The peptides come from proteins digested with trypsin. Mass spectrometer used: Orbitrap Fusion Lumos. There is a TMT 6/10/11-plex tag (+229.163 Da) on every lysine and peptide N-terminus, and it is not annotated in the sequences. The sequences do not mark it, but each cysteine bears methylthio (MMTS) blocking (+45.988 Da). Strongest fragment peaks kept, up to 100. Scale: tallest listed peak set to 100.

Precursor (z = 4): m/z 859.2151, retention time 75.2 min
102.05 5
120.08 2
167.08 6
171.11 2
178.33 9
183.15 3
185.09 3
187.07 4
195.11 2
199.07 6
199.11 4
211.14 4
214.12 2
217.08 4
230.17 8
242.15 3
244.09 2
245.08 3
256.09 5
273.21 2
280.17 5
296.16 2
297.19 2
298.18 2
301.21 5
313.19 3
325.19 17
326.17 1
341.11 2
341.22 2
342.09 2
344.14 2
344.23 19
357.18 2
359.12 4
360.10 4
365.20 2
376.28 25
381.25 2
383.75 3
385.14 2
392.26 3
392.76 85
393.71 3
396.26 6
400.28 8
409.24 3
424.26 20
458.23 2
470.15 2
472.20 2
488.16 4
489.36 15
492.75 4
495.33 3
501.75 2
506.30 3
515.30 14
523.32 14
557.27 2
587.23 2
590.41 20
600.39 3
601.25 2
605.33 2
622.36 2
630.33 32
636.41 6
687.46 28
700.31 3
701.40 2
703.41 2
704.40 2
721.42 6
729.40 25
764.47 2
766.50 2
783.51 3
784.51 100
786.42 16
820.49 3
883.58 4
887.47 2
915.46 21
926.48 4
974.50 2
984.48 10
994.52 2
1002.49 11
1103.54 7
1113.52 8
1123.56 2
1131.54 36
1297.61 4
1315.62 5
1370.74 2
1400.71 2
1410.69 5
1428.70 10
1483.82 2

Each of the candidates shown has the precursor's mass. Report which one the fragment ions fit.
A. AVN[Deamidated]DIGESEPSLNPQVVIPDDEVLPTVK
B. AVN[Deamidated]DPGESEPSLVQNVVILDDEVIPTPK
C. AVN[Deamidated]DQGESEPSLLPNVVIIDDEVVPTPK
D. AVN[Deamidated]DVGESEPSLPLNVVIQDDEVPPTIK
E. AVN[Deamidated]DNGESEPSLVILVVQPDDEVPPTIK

Candidate D. The b and y ions that match come to 5 for A, 8 for B, 5 for C, 21 for D and 12 for E.

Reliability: near certain
Labelled peaks: y5 784.51, y5²⁺ 392.76, b9 1131.54, b4 630.33, y4 687.46, y1 376.28, b5 729.40, b7 915.46, PLNV internal 424.26, y3 590.41, y4²⁺ 344.23, PLN internal 325.19, b6 786.42, y2 489.36, b3 515.30, PLNVV internal 523.32, b8 1002.49, b8-H2O 984.48, b12 1428.70, b2 400.28, cleaved tag 230.17, b9-H2O 1113.52, a9 1103.54, PLNVVI internal 636.41, ES-H2O internal 199.07, PS-H2O internal 167.08, imm E 102.05, b11 1315.62, PSL-H2O internal 280.17, b1 301.21, b12-H2O 1410.69, GE internal 187.07, b11-H2O 1297.61, QDDE internal 488.16, QDD internal 359.12, PT internal 199.11, y6 883.58, ES internal 217.08, LP internal 211.14, DDE internal 360.10, DE internal 245.08, LP-CO internal 183.15, PS internal 185.09, IQ internal 242.15, y5-H2O²⁺ 383.75, NVV internal 313.19, PPTI internal 409.24, QD internal 244.09, PPT internal 296.16, a12 1400.71, a7 887.47, PSLPLN internal 622.36, PT-CO internal 171.11, y5-H2O 766.50, a1 273.21, IQD internal 357.18, PSL internal 298.18, y11 1483.82, DEV internal 344.14, NV internal 214.12, a8 974.50, IQDD internal 472.20, a5 701.40, DDE-H2O internal 342.09, PP internal 195.11, y10 1370.74, VIQ internal 341.22, EVP internal 326.17